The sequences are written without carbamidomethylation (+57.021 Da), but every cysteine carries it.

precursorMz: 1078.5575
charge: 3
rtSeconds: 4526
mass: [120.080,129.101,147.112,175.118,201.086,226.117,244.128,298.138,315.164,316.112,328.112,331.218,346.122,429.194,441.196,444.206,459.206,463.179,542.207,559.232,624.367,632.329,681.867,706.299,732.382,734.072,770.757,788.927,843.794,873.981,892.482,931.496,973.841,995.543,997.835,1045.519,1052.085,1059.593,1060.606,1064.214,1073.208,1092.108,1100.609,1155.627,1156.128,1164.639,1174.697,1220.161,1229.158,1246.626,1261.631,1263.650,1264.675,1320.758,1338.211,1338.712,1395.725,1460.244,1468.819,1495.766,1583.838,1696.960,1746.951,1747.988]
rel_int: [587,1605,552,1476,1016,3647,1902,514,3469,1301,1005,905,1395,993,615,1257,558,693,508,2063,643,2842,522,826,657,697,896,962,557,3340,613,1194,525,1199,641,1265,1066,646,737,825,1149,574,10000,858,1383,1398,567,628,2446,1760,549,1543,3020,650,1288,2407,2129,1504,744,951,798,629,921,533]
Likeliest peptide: [Carbamyl]-SLAEDFAEQPIKDAVITVPVFFNQAERR
Posterior probability: 0.99
Also possible: none
Precursor mass error: -0.3 ppm | Intensity explained: 76% | Bonds covered: 18 of 27 | Measured neutral mass: 3232.651 Da
Ion assignments: [(120.080, "Imm-F"), (175.118, "y1"), (201.086, "int(AE)"), (226.117, "b2-H2O"), (244.128, "b2"), (315.164, "b3"), (316.112, "int(AED)"), (331.218, "y2"), (429.194, "int(LAED)"), (444.206, "b4"), (463.179, "int(AEDF)"), (559.232, "b5"), (624.367, "int(PIKDAV)"), (632.329, "y10^2"), (681.867, "y11^2"), (706.299, "b6"), (732.382, "y12^2"), (788.927, "y13^2"), (873.981, "y15^2"), (931.496, "y16^2"), (995.543, "y17^2"), (1052.085, "y18^2"), (1100.609, "y19^2"), (1155.627, "y20-H2O^2"), (1156.128, "y20-NH3^2"), (1164.639, "y20^2"), (1220.161, "y21-H2O^2"), (1229.158, "y21^2"), (1246.626, "y10-NH3"), (1263.650, "y10"), (1264.675, "y22^2"), (1338.211, "y23^2"), (1338.712, "y23^2 isotope"), (1395.725, "y24^2"), (1460.244, "y25^2"), (1495.766, "y26^2"), (1746.951, "y15")]

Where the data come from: Source organism: Homo sapiens. Experimental condition: clinical group: histologically normal; time: fetal; material: heart; extract: basic reversed-phase peptide fractionation; method: basic reversed-phase fractionation, LTQ Orbitrap Elite; fraction: 19. Proteolytic enzyme: trypsin. Frag. method: HCD.